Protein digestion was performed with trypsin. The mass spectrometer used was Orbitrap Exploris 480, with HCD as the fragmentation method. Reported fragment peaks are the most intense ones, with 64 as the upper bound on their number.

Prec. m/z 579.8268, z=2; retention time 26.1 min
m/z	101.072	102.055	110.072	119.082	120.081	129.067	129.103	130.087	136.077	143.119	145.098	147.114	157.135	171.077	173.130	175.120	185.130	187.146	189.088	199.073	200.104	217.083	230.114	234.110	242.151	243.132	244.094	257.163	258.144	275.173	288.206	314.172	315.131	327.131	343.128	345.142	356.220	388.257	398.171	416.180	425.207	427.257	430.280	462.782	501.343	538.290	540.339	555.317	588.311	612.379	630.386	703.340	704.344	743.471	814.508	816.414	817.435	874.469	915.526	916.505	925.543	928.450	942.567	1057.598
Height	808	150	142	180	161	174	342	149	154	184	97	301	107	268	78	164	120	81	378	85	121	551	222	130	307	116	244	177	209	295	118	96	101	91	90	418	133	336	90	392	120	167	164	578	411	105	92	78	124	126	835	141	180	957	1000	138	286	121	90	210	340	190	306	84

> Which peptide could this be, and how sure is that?
TDQAIELLQK
Reliability: 0.99

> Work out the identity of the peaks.
| m/z | ion |
|---|---|
| 147.114 | y1+ |
| 275.173 | y2+ |
| 388.257 | y3+ |
| 501.343 | y4+ |
| 630.386 | y5+ |
| 743.471 | y6+ |
| 814.508 | y7+ |
| 942.567 | y8+ |
| 1057.598 | y9+ |
| 217.083 | b2+ |
| 345.142 | b3+ |
| 416.180 | b4+ |
| 129.103 | y1-H2O+ |
| 130.087 | y1-NH3+ |
| 257.163 | y2-H2O+ |
| 258.144 | y2-NH3+ |
| 612.379 | y5-H2O+ |
| 925.543 | y8-NH3+ |
| 462.782 | y8-H2O++ |
| 199.073 | b2-H2O+ |
| 327.131 | b3-H2O+ |
| 398.171 | b4-H2O+ |
| 189.088 | a2+ |
| 157.135 | int. AI-CO |
| 185.130 | int. AI |
| 200.104 | int. QA |
| 242.151 | int. LQ |
| 244.094 | int. DQ |
| 314.172 | int. AIE |
| 315.131 | int. DQA |
| 356.220 | int. IEL |
| 427.257 | int. AIEL |
| 101.072 | immonium Q |
| 102.055 | immonium E |